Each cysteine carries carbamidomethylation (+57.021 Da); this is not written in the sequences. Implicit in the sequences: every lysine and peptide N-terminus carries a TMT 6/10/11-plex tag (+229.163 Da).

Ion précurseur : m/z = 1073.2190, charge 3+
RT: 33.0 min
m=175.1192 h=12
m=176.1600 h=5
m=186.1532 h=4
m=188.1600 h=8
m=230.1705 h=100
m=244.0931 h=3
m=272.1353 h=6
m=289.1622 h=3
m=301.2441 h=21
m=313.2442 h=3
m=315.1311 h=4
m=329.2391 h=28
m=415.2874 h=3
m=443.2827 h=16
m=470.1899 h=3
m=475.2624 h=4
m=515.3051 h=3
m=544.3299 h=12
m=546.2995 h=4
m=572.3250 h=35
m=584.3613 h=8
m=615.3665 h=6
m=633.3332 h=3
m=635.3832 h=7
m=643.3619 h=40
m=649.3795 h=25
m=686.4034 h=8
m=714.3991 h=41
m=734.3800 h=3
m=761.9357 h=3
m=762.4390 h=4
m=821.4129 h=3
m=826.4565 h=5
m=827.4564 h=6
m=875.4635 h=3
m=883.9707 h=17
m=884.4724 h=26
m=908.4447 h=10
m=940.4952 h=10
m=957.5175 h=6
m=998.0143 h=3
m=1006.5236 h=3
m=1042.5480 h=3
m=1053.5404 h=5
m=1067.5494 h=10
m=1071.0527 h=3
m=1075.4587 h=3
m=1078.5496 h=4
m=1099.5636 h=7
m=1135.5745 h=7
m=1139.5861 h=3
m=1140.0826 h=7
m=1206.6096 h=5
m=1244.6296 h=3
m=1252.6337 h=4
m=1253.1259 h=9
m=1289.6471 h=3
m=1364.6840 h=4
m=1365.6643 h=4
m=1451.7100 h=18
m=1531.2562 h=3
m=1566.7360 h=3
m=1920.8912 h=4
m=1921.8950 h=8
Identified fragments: [(175.12, "y1"), (289.16, "y2"), (475.26, "y4"), (546.30, "y5"), (633.33, "y6"), (734.38, "y7"), (821.41, "y8"), (908.44, "y9"), (1078.55, "y11"), (1135.57, "y12"), (1206.61, "y13"), (1364.68, "y15"), (1451.71, "y16"), (1566.74, "y17"), (1920.89, "y20"), (1139.59, "y21(2+)"), (1252.63, "y23(2+)"), (329.24, "b1"), (443.28, "b2"), (572.33, "b3"), (643.36, "b4"), (714.40, "b5"), (940.50, "b7"), (649.38, "b8(2+)"), (761.94, "b10(2+)"), (826.46, "b11(2+)"), (883.97, "b12(2+)"), (1006.52, "b15(2+)"), (272.14, "y2-NH3"), (1289.65, "y14-H2O"), (875.46, "b12-NH3(2+)"), (998.01, "b15-NH3(2+)"), (301.24, "a1"), (415.29, "a2"), (544.33, "a3"), (615.37, "a4"), (686.40, "a5"), (1067.55, "prec-NH3(3+)"), (244.09, "int NE"), (315.13, "int NEA"), (470.19, "int PQED"), (584.36, "int PEK"), (230.17, "intact tag"), (762.44, "b10(2+)+i"), (884.47, "b12(2+)+i"), (1140.08, "y21(2+)+i"), (1253.13, "y23(2+)+i"), (1921.90, "y20+i")]
Likeliest peptide: VNEAAPEKPQEDSGTAGGISSTSASVNR [99%]
PTMs: only the fixed ones | Chemical formula: C127[13C]8H223N37[15N]2O51 | Calculated mass: 3216.6264 Da | Matched intensity: 89% | Backbone bonds with an ion: 22 of 27 | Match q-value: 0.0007 | Protein: E3 ubiquitin-protein ligase UBR4 (Ubr4, A2AN08) | Measured neutral mass: 3216.635 Da | Order not fixed by the main ion series: P6-E7, P9-Q10, G14-T15, G18-I19, S25-V26

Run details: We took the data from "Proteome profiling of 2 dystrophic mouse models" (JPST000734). Sample organism: Mus musculus. Conditions of this sample: strain: C57BL/6 background; material: tibialis anterior muscle; health: mixed: healthy and Duchenne muscular dystrophy models; time: 16 weeks of age; multiplexed genotypes: wild type, mdx, mdx52 (3 mice each); fraction: IEF fraction 41. Peptides were produced with trypsin as the protease. Tandem mass spectra were obtained on Q Exactive by means of HCD fragmentation.